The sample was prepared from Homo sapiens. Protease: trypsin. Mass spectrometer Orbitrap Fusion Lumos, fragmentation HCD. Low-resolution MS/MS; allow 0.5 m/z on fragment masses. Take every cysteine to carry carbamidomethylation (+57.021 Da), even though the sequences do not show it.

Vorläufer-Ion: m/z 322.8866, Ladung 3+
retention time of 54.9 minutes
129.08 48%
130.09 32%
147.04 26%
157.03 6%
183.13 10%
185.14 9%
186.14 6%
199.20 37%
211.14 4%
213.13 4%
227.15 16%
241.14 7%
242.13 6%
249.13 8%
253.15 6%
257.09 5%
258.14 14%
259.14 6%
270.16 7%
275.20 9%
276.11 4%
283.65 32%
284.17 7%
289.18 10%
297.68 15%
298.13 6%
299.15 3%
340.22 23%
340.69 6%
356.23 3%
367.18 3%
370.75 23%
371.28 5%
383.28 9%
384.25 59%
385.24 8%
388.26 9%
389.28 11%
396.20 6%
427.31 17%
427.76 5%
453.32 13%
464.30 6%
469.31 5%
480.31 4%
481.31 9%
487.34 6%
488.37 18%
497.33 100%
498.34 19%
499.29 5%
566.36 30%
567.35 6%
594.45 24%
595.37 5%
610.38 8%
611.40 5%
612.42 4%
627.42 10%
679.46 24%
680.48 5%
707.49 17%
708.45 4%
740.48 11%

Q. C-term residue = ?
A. K = lysine.

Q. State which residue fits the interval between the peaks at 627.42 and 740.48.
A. The gap amounts to 113.06; the matching residue is leucine or isoleucine (L/I) at residue mass 113.08.

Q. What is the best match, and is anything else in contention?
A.
1. IIIRNPIK (0.99)

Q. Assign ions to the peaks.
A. 129.08 [y1-H2O], 147.04 [y1], 199.20 [a2], 227.15 [b2], 340.22 [b3], 370.75 [y6 2+], 427.31 [y7 2+], 610.38 [b5], 627.42 [y5], 707.49 [b6], 708.45 [b6 isotope], 740.48 [y6]